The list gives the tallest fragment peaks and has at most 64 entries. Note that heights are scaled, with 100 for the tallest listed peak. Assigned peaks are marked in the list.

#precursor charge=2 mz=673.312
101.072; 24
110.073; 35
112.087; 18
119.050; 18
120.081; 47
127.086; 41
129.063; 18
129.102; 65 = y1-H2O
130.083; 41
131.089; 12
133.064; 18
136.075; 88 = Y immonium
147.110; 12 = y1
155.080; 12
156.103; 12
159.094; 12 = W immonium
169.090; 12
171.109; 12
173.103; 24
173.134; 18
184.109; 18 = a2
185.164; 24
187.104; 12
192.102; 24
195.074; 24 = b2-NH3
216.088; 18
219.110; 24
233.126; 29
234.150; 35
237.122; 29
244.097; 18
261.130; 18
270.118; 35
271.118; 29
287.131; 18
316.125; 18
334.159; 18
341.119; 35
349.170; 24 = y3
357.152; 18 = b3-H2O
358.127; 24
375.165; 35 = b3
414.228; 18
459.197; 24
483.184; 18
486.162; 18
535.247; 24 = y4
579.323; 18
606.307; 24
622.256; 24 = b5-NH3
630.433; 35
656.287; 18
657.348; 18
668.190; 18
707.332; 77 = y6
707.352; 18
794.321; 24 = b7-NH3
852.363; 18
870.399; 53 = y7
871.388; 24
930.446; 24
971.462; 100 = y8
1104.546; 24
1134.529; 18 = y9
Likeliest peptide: NPYTYTAWDSK
Estimated probability: 99%
Other contenders: none in contention
Modifications: none
Theoretical neutral mass: 1344.5986 Da
Matched intensity: 36%
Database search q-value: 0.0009
Observed mass: 1344.609 Da

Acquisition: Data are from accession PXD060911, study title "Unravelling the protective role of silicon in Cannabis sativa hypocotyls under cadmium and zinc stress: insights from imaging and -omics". The biological material was derived from Cannabis sativa. The study asks how cadmium and zinc stress affect bast fibre formation in young hemp hypocotyls, and whether silicon protects against them. Plants were grown as control, silicon alone, cadmium, cadmium plus silicon, zinc, and zinc plus silicon, with 4 biological replicates each. Hypocotyl cell wall proteins were extracted in fractions and analysed by proteomics alongside microscopy. The proteins were cleaved with trypsin. Mass spectrometer TripleTOF 6600, fragmentation CID.